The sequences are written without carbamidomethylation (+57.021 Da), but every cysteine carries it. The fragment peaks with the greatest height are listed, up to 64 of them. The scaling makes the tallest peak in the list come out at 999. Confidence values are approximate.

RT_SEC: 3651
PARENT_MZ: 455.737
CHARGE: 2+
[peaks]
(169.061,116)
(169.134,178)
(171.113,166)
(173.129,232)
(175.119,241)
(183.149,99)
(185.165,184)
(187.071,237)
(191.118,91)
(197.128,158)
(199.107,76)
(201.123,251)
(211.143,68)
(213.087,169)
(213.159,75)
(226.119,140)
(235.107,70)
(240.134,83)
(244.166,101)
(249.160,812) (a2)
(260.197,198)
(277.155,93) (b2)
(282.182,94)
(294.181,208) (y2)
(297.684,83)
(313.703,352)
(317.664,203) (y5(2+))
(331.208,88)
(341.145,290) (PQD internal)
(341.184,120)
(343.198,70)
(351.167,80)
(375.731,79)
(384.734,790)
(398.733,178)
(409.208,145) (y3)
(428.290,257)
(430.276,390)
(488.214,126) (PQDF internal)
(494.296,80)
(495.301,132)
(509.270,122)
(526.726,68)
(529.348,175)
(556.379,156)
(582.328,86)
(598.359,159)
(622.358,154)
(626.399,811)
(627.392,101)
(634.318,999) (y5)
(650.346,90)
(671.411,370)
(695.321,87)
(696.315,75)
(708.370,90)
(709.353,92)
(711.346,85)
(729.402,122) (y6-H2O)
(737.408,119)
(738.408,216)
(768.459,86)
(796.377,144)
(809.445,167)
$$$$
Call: YLPQDFK
Certainty: 0.60
Also possible: none close
Looks chimeric with: EGVPVVGVR (2+), giving y1 175.119, b2 187.071, y3 331.208, y4 430.276, y5 529.348, y6 626.399

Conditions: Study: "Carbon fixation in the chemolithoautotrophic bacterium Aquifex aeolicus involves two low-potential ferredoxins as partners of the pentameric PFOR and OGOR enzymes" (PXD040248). The sample was prepared from Aquifex aeolicus. Conditions of this sample: strain: VF5; material: cells; medium: SME mineral medium with thiosulfate under H2/CO2; time: late exponential phase; extract: total protein extract (5% SDS), S-Trap digestion. Digestion was done with trypsin. The instrument was Q Exactive, and the fragmentation method was HCD.